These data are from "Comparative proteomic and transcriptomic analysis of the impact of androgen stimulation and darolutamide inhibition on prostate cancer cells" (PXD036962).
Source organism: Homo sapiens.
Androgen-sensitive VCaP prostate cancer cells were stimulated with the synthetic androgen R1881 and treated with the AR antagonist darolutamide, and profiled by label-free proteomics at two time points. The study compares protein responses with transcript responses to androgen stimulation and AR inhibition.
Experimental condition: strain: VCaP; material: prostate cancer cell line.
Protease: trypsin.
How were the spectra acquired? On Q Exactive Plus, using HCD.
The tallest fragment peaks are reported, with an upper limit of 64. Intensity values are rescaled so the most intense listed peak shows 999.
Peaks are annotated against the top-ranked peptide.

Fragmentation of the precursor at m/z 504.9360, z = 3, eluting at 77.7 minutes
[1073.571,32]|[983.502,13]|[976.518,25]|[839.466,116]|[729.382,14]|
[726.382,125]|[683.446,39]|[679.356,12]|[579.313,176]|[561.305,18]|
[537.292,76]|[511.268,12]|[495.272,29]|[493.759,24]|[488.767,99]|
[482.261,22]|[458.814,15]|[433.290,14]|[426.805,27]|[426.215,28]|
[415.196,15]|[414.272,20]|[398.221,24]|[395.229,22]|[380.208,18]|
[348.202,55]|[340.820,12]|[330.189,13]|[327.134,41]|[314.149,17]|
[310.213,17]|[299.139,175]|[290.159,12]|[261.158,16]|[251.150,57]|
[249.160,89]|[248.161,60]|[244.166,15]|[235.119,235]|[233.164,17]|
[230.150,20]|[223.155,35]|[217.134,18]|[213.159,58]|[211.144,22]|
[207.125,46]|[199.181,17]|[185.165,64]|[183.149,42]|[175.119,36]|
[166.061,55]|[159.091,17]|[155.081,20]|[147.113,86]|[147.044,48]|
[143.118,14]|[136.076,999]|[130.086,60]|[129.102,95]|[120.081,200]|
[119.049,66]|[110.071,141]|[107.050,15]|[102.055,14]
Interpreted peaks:
- 147.11: y_1
- 248.16: y_2
- 395.23: y_3
- 482.26: y_4
- 579.31: y_5
- 290.16: y_5++
- 726.38: y_6
- 839.47: y_7
- 976.52: y_8
- 488.77: y_8++
- 1073.57: y_9
- 537.29: y_9++
- 327.13: b_2
- 129.10: y_1-H2O
- 130.09: y_1-NH3
- 230.15: y_2-H2O
- 561.31: y_5-H2O
- 299.14: a_2
- 183.15: int(LP-CO)
- 207.13: int(PH-CO)
- 211.14: int(LP)
- 223.16: int(HL-CO)
- 233.16: int(LF-CO)
- 235.12: int(PH)
- 251.15: int(HL)
- 261.16: int(LF)
- 348.20: int(LPH)
- 398.22: int(HLF)
- 495.27: int(PHLF)
- 511.27: int(YLPH)
- 679.36: int(PHLFPS)
- 110.07: immonium H
- 120.08: immonium F
- 136.08: immonium Y
Suggested sequence: YYLPHLFPSFTK (firm)
Chemical formula: C77H105N15O17 | Monoisotopic mass: 1511.7813 Da | Precursor mass error: +3.2 ppm | Explained intensity: 79% | Organism: Homo sapiens | Observed mass: 1511.786 Da